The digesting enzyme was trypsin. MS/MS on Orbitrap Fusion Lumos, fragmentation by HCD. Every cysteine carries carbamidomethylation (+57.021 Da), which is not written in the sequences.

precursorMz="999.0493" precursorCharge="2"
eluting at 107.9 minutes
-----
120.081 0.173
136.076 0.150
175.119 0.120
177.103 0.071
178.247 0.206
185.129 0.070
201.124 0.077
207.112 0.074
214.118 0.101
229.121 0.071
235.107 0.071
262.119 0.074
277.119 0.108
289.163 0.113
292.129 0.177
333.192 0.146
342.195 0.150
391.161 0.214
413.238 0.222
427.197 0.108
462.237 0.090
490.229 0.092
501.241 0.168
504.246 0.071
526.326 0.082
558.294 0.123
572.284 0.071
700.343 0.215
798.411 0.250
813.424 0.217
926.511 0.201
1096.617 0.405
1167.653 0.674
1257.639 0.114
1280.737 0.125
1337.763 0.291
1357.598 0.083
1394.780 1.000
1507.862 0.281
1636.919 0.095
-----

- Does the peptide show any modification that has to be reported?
  No modification to report.

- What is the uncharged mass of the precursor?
  Applying (m/z − 1.00728) × 2 yields 1996.084 Da.

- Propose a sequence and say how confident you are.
  VGGFEIGGIAGLILGAAYYR
Confidence: 99%

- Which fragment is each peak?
  120.08 imm(F), 136.08 imm(Y), 175.12 y1, 185.13 int IA, 207.11 int AY-CO, 214.12 b3, 235.11 int AY, 262.12 int GGF, 277.12 int FE, 391.16 int GGFE, 462.24 a5, 490.23 b5, 501.24 y3, 572.28 y4, 700.34 y6, 813.42 y7, 926.51 y8, 1096.62 y10, 1167.65 y11, 1280.74 y12, 1337.76 y13, 1394.78 y14, 1507.86 y15, 1636.92 y16

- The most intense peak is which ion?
  At m/z 1394.780: y14, corresponding to the last 14 residues (GGIAGLILGAAYYR), charge 1+.

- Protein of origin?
  Nicotinate-nucleotide--dimethylbenzimidazole phosphoribosyltransferase (cobT, Q2RHR6), residues 244 to 263 (shared; other genes: 2).